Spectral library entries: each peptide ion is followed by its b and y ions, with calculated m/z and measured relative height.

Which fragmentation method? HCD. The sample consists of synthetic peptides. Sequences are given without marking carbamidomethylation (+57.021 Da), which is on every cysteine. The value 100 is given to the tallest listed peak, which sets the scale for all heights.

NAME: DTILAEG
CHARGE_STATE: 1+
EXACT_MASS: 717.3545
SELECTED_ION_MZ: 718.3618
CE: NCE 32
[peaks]
pico 205.082 intens. 12 y2 / pico 217.082 intens. 38 b2 /
pico 276.119 intens. 10 y3 / pico 330.166 intens. 100 b3 /
pico 443.250 intens. 31 b4 / pico 514.287 intens. 17 b5

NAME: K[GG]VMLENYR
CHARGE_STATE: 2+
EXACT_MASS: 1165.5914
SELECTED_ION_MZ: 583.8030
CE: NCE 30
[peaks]
pico 175.119 intens. 3 y1 / pico 338.182 intens. 3 y2 /
pico 342.214 intens. 10 b2 / pico 452.225 intens. 7 y3 /
pico 473.254 intens. 7 b3 / pico 581.268 intens. 14 y4 /
pico 586.338 intens. 2 b4 / pico 694.352 intens. 24 y5 /
pico 715.381 intens. 1 b5 / pico 825.392 intens. 100 y6 /
pico 924.461 intens. 20 y7

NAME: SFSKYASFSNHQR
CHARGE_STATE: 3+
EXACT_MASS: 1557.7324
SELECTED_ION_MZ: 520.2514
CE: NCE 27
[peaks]
pico 175.119 intens. 5 y1 / pico 220.622 intens. 6 y3 2+ /
pico 235.108 intens. 22 b2 / pico 277.643 intens. 5 y4 2+ /
pico 303.178 intens. 11 y2 / pico 321.159 intens. 10 y5 2+ /
pico 322.140 intens. 5 b3 / pico 394.694 intens. 7 y6 2+ /
pico 438.210 intens. 9 y7 2+ / pico 440.236 intens. 10 y3 /
pico 450.235 intens. 5 b4 / pico 473.728 intens. 13 y8 2+ /
pico 503.237 intens. 4 b9 2+ / pico 554.279 intens. 13 y4 /
pico 555.260 intens. 43 y9 2+ / pico 613.298 intens. 3 b5 /
pico 619.307 intens. 21 y10 2+ / pico 628.788 intens. 2 b11 2+ /
pico 641.311 intens. 23 y5 / pico 662.823 intens. 100 y11 2+ /
pico 684.335 intens. 5 b6 / pico 692.818 intens. 2 b12 2+ /
pico 736.357 intens. 5 y12 2+ / pico 771.367 intens. 8 b7 /
pico 788.380 intens. 6 y6 / pico 875.412 intens. 9 y7 /
pico 918.436 intens. 4 b8 / pico 946.449 intens. 6 y8 /
pico 1109.512 intens. 6 y9 / pico 1119.510 intens. 2 b10

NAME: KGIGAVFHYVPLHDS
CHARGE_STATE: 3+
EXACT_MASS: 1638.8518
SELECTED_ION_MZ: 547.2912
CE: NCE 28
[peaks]
pico 106.050 intens. 2 y1 / pico 186.124 intens. 5 b2 /
pico 221.077 intens. 20 y2 / pico 299.208 intens. 6 b3 /
pico 358.136 intens. 49 y3 / pico 405.735 intens. 91 b8 2+ /
pico 427.266 intens. 4 b5 / pico 471.220 intens. 4 y4 /
pico 484.235 intens. 27 y8 2+ / pico 487.266 intens. 62 b9 2+ /
pico 526.335 intens. 12 b6 / pico 536.801 intens. 67 b10 2+ /
pico 557.769 intens. 9 y9 2+ / pico 568.273 intens. 100 y5 /
pico 585.327 intens. 19 b11 2+ / pico 607.304 intens. 2 y10 2+ /
pico 641.869 intens. 47 b12 2+ / pico 667.341 intens. 33 y6 /
pico 671.333 intens. 20 y12 2+ / pico 673.403 intens. 42 b7 /
pico 710.398 intens. 6 b13 2+ / pico 727.875 intens. 14 y13 2+ /
pico 756.386 intens. 56 y14 2+ / pico 810.462 intens. 16 b8 /
pico 830.404 intens. 26 y7 / pico 967.463 intens. 5 y8 /
pico 973.525 intens. 2 b9 / pico 1072.594 intens. 6 b10 /
pico 1114.532 intens. 2 y9 / pico 1282.731 intens. 1 b12

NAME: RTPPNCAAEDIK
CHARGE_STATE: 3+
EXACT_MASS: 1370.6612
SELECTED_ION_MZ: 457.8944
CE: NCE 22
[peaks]
pico 147.113 intens. 6 y1 / pico 178.108 intens. 8 b3 2+ /
pico 226.634 intens. 14 b4 2+ / pico 258.156 intens. 12 b2 /
pico 260.197 intens. 15 y2 / pico 283.656 intens. 18 b5 2+ /
pico 288.155 intens. 5 y5 2+ / pico 323.674 intens. 3 y6 2+ /
pico 355.209 intens. 8 b3 / pico 363.671 intens. 35 b6 2+ /
pico 375.224 intens. 5 y3 / pico 399.190 intens. 6 b7 2+ /
pico 403.689 intens. 14 y7 2+ / pico 434.708 intens. 5 b8 2+ /
pico 504.266 intens. 21 y4 / pico 509.237 intens. 1 y9 2+ /
pico 556.743 intens. 1 b10 2+ / pico 557.763 intens. 3 y10 2+ /
pico 566.305 intens. 36 b5 / pico 575.304 intens. 100 y5 /
pico 646.341 intens. 49 y6 / pico 726.335 intens. 9 b6 /
pico 797.372 intens. 3 b7 / pico 806.371 intens. 22 y7 /
pico 920.414 intens. 3 y8

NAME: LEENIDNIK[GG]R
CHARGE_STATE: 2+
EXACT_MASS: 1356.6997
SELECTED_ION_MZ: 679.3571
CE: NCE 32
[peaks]
pico 175.119 intens. 18 y1 / pico 243.134 intens. 48 b2 /
pico 372.177 intens. 9 b3 / pico 417.257 intens. 16 y2 /
pico 436.751 intens. 2 y6 2+ / pico 486.219 intens. 10 b4 /
pico 493.773 intens. 2 y7 2+ / pico 530.341 intens. 10 y3 /
pico 558.294 intens. 3 y8 2+ / pico 599.304 intens. 5 b5 /
pico 644.384 intens. 41 y4 / pico 759.411 intens. 100 y5 /
pico 872.495 intens. 37 y6 / pico 986.538 intens. 43 y7 /
pico 1115.580 intens. 56 y8 / pico 1244.623 intens. 11 y9